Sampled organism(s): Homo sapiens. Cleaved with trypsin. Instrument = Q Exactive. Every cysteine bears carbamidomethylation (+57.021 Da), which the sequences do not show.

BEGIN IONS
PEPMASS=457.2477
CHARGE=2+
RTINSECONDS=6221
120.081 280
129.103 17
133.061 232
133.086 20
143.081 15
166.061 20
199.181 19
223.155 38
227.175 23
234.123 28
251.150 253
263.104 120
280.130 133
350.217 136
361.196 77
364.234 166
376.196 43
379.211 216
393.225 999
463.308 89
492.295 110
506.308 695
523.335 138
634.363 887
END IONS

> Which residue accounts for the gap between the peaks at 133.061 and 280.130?
gap=147.069; residue=phenylalanine (F); residue mass=147.068

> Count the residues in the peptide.
It has 8 residues.

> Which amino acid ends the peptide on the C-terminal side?
Asparagine, written N.

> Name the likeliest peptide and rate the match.
ILHVNGFN
Assignment confidence: 0.98
Other candidates: nothing close

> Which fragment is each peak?
120.08 (immonium F), 133.06 (y(1)+), 199.18 (a(2)+), 223.16 (internal LH-CO), 227.18 (b(2)+), 251.15 (internal LH), 263.10 (y(2)-NH3+), 280.13 (y(2)+), 350.22 (internal LHV), 364.23 (b(3)+), 463.31 (b(4)+), 634.36 (b(6)+)

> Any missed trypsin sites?
Missed sites: 0.

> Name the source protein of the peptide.
Guanine nucleotide-binding protein G(s) subunit alpha isoforms short (GNAS, P63092), residues 62 to 69; it is shared, with other genes numbering 1.

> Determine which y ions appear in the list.
y1 and y2.